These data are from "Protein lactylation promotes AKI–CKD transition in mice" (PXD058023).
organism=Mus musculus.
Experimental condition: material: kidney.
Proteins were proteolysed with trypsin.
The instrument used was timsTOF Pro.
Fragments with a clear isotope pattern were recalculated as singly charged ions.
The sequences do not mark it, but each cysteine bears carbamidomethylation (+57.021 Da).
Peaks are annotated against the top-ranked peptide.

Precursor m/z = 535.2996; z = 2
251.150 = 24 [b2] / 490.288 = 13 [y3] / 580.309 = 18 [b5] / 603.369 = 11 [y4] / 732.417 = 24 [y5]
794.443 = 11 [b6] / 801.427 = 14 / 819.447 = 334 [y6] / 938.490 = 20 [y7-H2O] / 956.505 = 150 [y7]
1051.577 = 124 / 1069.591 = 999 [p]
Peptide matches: {"LHSEIK(hib)EK": 0.90}
Calculated mass: 1068.5815 Da
Explained intensity: 92%
Bond coverage: 6 of 7
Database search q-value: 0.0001
Protein match: Early endosome antigen 1 (Eea1, Q8BL66)
Organism: Mus musculus
Residues the ladder does not order: E7-K8